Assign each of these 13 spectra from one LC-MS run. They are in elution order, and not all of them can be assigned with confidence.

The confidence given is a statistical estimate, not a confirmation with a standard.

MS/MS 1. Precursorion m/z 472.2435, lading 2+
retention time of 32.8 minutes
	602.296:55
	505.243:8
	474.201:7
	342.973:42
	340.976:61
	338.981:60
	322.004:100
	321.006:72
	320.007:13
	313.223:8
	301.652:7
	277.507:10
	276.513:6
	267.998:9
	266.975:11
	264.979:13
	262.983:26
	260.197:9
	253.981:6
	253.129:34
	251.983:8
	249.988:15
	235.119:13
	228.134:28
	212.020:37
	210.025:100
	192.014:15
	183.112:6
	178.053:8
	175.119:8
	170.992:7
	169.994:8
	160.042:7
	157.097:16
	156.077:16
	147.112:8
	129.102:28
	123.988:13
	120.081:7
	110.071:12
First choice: KNAMFVPH (confidence 30%)
Measured neutral mass: 942.472 Da
Peaks accounted for:
110.071 imm H
120.081 imm F
156.077 y1
235.119 y2-H2O
253.129 y2

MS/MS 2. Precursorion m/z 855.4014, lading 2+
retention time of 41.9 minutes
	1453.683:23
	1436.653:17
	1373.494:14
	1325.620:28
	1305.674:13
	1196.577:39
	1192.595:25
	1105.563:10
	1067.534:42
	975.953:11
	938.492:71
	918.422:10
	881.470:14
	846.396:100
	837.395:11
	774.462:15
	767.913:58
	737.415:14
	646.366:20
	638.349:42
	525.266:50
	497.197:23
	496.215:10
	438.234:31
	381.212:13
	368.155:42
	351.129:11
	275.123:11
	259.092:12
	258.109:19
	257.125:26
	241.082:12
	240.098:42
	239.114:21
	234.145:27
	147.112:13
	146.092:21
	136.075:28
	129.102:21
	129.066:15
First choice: QQQEEEGGSVLSGFSK (confidence 99%)
Error: -1.3 ppm
Matched intensity: 73%
Measured neutral mass: 1708.788 Da
Peaks accounted for:
129.102 y1-H2O
147.112 y1
234.145 y2
239.114 b2-H2O
240.098 b2-NH3
241.082 int(EE-H2O)
257.125 b2
258.109 int(QE)
259.092 int(EE)
368.155 b3-NH3
381.212 y3
438.234 y4
496.215 b4-H2O
497.197 b4-NH3
525.266 y5
638.349 y6
737.415 y7
846.396 p-H2O(2+)
881.470 y9
938.492 y10
1067.534 y11
1196.577 y12
1325.620 y13
1436.653 y14-NH3
1453.683 y14

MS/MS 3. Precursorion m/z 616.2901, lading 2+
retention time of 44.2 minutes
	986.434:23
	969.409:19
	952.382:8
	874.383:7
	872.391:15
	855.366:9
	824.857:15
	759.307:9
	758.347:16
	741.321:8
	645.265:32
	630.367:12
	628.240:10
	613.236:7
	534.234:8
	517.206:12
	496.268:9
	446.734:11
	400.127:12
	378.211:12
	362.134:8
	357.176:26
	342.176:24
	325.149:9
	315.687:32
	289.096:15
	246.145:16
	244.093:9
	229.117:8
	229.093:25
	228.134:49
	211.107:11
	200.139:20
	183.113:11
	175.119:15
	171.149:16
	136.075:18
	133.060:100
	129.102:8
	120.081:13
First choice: LNEC(+57.02)QLNNLN (confidence 99%)
Error: -0.5 ppm
Matched intensity: 65%
Measured neutral mass: 1230.566 Da
Peaks accounted for:
133.060 y1
200.139 a2
211.107 b2-NH3
228.134 b2
229.093 int(NN)
229.117 y2-NH3
244.093 int(NE)
246.145 y2
289.096 int(C(+57.02)Q)
342.176 y3-H2O
357.176 b3
517.206 b4
628.240 b5-NH3
645.265 b5
741.321 b6-NH3
758.347 b6
855.366 b7-NH3
872.391 b7
969.409 b8-NH3
986.434 b8

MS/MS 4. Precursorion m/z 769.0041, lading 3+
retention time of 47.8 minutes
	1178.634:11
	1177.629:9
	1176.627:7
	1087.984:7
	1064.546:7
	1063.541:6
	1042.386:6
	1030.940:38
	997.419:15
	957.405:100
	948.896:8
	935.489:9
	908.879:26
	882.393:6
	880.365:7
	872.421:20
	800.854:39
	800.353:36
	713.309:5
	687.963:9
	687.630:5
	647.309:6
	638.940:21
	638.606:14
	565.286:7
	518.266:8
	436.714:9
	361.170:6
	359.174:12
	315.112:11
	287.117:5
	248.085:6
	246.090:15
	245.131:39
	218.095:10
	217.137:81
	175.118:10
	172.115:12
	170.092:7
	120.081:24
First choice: MIFPGC(+57.02)PSTYQEPQESQQR and a sodium ion in place of a proton (+21.982 Da), position not fixed by the fragments (confidence 90%)
Measured neutral mass: 2303.990 Da
Peaks accounted for:
120.081 imm F
175.118 y1
217.137 a2
245.131 b2
315.112 int(PGC(+57.02))
436.714 y7(2+)
518.266 y4
638.606 y16(3+)
638.940 y16(3+)+i
647.309 y5
687.630 y17(3+)
687.963 y17(3+)+i
800.353 y13(2+)
800.854 y13(2+)+i
872.421 y7
880.365 y14(2+)
908.879 y15(2+)
948.896 y16-NH3(2+)
957.405 y16(2+)
1030.940 y17(2+)

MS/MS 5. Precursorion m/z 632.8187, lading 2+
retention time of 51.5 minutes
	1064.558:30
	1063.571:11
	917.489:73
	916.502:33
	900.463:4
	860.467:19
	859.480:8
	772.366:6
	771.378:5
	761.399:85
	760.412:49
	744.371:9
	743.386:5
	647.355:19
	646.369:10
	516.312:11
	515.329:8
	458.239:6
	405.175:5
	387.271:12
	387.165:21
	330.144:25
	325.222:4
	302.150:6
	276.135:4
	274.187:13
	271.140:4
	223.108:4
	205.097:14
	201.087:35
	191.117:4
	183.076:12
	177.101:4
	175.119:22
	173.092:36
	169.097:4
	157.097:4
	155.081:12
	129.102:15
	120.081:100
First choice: EAFGVNMQ(+0.98)IVR (confidence 50%); or EAFGVN(+0.98)MQIVR (confidence 45%)
Same sequence; the site is what is uncertain.
Measured neutral mass: 1263.623 Da
Peaks accounted for under the best match:
120.081 imm F
129.102 int(GV-CO)
157.097 int(GV)
173.092 a2
175.119 y1
177.101 int(FG-CO)
183.076 b2-H2O
201.087 b2
205.097 int(FG)
271.140 int(GVN)
274.187 y2
276.135 int(AFG)
330.144 b3-H2O
387.165 b4-H2O
387.271 y3
405.175 b4
516.312 y4
647.355 y5
744.371 y6-NH3
761.399 y6
860.467 y7
900.463 y8-NH3
917.489 y8
1064.558 y9

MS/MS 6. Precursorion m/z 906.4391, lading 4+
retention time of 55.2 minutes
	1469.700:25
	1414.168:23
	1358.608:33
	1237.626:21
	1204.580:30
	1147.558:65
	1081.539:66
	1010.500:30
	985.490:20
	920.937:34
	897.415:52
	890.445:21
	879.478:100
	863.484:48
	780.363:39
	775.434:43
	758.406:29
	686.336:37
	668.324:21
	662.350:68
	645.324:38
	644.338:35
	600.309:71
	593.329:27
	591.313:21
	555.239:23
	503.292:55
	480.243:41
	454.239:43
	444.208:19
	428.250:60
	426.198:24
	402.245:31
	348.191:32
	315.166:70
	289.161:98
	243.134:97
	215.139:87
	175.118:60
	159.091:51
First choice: IESEGGLIETWNPNNKPFQC(+57.02)AGVALSRC(+47.98)TLNR (confidence 35%)
Measured neutral mass: 3621.727 Da
Peaks accounted for:
159.091 imm W
175.118 y1
215.139 a2
243.134 b2
289.161 y2
402.245 y3
454.239 int(PNNK)
503.292 y4
555.239 b6-H2O
668.324 b7-H2O
686.336 b7
897.415 y7
920.937 y16(2+)
1010.500 y8
1081.539 y9
1147.558 y20(2+)
1204.580 y21(2+)
1237.626 y11

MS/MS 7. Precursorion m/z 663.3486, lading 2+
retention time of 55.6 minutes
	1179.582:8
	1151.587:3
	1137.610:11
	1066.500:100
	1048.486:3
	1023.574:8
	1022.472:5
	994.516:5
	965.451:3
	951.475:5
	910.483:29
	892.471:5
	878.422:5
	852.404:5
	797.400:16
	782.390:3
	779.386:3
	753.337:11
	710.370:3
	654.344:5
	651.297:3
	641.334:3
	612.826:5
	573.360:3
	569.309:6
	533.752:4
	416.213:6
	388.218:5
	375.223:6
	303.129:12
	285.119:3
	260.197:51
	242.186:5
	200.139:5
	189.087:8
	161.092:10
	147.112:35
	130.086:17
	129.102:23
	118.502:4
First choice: TSNILSDVVDLK + a sodium ion in place of a proton (+21.982 Da) (site open) (confidence 90%)
Measured neutral mass: 1324.683 Da
Peaks accounted for:
129.102 y1-H2O
130.086 y1-NH3
147.112 y1
161.092 a2
189.087 b2
242.186 y2-H2O
260.197 y2
285.119 b3-H2O
303.129 b3
375.223 y3
388.218 a4
416.213 b4
569.309 y10(2+)
573.360 y5
612.826 y11(2+)
654.344 p-H2O(2+)
710.370 y6
753.337 b7
779.386 y7-H2O
797.400 y7
852.404 b8
892.471 y8-H2O
910.483 y8
951.475 b9
1023.574 y9
1048.486 b10-H2O
1066.500 b10
1137.610 y10
1151.587 a11
1179.582 b11

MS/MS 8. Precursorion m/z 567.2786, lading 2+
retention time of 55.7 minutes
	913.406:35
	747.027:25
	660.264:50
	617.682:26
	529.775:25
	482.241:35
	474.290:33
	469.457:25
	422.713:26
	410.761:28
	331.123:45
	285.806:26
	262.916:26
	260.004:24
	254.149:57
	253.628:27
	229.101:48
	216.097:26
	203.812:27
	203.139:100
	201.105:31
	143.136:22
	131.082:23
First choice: TNDTPMIGTLA (confidence 80%)
Measured neutral mass: 1132.543 Da
Peaks accounted for:
203.139 y2
216.097 b2
331.123 b3
474.290 y5
660.264 b6
913.406 b9-H2O

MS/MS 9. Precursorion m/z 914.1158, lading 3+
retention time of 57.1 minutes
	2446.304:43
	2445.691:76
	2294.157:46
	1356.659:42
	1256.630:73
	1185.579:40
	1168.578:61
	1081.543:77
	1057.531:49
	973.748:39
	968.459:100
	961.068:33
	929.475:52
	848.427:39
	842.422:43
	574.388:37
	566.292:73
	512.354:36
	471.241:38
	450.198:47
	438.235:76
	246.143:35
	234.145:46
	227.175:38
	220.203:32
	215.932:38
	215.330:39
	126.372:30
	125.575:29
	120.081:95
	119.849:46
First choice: PGRFESFFLSSTQAQQSYLQGFSK (confidence 90%)
Error: -1.4 ppm
Matched intensity: 53%
Measured neutral mass: 2739.326 Da
Peaks accounted for:
120.081 imm F
234.145 y2
438.235 y4
566.292 y5
842.422 b15(2+)
929.475 y8
968.459 b8
1057.531 y9
1081.543 b9
1168.578 b10
1185.579 y10
1256.630 y11
1356.659 b12

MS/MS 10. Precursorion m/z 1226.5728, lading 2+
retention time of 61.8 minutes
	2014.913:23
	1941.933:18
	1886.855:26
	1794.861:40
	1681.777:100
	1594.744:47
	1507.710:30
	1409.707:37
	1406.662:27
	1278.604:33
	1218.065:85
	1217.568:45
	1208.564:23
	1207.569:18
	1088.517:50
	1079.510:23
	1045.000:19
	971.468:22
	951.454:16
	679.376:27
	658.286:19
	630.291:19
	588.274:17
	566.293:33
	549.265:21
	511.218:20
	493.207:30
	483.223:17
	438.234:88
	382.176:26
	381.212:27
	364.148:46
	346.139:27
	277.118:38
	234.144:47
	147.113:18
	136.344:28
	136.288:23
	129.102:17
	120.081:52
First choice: no reliable match
Measured neutral mass: 2451.131 Da

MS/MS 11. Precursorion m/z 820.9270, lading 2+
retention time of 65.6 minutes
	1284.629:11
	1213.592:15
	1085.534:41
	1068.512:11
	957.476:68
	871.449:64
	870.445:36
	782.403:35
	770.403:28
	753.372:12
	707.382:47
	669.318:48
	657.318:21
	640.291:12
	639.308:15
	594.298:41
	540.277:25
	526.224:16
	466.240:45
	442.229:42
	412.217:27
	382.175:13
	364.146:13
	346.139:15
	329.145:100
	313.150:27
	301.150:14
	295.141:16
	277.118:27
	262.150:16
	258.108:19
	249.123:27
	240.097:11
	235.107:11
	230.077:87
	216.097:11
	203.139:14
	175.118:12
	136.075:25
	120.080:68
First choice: DNVISQIPSQVQELA (confidence 90%)
Error: -1.4 ppm
Matched intensity: 47%
Measured neutral mass: 1639.839 Da
Peaks accounted for:
203.139 y2
230.077 b2
295.141 int(PSQ-H2O)
301.150 a3
313.150 int(PSQ)
329.145 b3
412.217 int(PSQV)
442.229 b4
540.277 int(PSQVQ)
639.308 b6-H2O
640.291 b6-NH3
657.318 b6
669.318 int(PSQVQE)
753.372 b7-NH3
770.403 b7
871.449 y8

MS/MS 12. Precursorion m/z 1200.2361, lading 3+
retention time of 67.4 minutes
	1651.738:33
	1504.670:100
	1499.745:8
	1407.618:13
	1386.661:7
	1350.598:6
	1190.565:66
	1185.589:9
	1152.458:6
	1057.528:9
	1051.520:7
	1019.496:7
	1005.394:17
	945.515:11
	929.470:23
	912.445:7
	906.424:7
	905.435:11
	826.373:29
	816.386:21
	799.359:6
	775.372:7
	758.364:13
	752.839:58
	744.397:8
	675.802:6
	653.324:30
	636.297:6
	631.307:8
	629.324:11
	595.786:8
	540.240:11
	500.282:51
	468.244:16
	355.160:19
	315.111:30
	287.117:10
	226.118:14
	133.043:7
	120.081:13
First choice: NAPQEIYIQQGSGIFGMIFPGC(+57.02)PSTFEEPQQK (confidence 99%)
Error: -1.2 ppm
Matched intensity: 89%
Measured neutral mass: 3597.686 Da
Peaks accounted for:
120.081 imm F
133.043 imm C(cam)
226.118 int(PQ)
315.111 int(PGC(+57.02))
355.160 int(PQE)
468.244 int(PQEI)
500.282 y4
540.240 b5
595.786 y10(2+)
629.324 y5
631.307 int(PQEIY)
636.297 b6-NH3
653.324 b6
675.802 y11(2+)
752.839 y13(2+)
758.364 y6
799.359 b7-NH3
816.386 b7
826.373 y14(2+)
905.435 y7
912.445 b8-NH3
929.470 b8
1057.528 b9
1185.589 b10
1190.565 y10
1350.598 y11
1386.661 b13
1407.618 y12
1499.745 b14
1504.670 y13
1651.738 y14

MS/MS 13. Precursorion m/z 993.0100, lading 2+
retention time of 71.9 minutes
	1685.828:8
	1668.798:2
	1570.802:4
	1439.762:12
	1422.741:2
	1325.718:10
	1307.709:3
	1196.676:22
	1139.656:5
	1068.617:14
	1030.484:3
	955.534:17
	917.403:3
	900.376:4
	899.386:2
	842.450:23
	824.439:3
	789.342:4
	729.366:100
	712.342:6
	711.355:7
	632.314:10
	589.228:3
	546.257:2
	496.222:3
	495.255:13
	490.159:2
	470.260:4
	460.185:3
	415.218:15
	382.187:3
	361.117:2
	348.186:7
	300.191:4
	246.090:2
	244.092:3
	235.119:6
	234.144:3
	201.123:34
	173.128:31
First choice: SIVDMNEGALLLPHFNSK (confidence 99%)
Error: -1.7 ppm
Matched intensity: 98%
Measured neutral mass: 1984.005 Da
Peaks accounted for:
173.128 a2
201.123 b2
234.144 y2
235.119 int(PH)
244.092 int(NE)
246.090 int(MN)
300.191 b3
348.186 y3
361.117 int(DMN)
382.187 int(PHF)
415.218 b4
460.185 int(VDMN)
490.159 int(DMNE)
495.255 y4
546.257 b5
632.314 y5
711.355 y6-H2O
712.342 y6-NH3
729.366 y6
789.342 b7
824.439 y7-H2O
842.450 y7
899.386 b9-H2O
900.376 b9-NH3
917.403 b9
955.534 y8
1030.484 b10
1068.617 y9
1139.656 y10
1196.676 y11
1307.709 y12-H2O
1325.718 y12
1422.741 y13-NH3
1439.762 y13
1570.802 y14
1668.798 y15-NH3
1685.828 y15

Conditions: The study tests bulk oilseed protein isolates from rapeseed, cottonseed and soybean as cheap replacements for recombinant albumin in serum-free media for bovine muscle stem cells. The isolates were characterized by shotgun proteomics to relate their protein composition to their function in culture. Alkaline extraction (pH 12.5), acid precipitation (pH 4.5), resolubilization at pH 7.2, 3 kDa ultrafiltration; DTT/IAA, S-trap trypsin digestion; nanoLC C18 100-min gradient, Orbitrap Exploris 480 DDA. Recorded for this sample: organism: Glycine max; material: soybean protein isolate; extract: alkaline extraction, acid precipitation, soluble at pH 7.2, ultrafiltration 3 kDa. Enzyme: trypsin. Which instrument and fragmentation? Orbitrap Exploris 480 and HCD.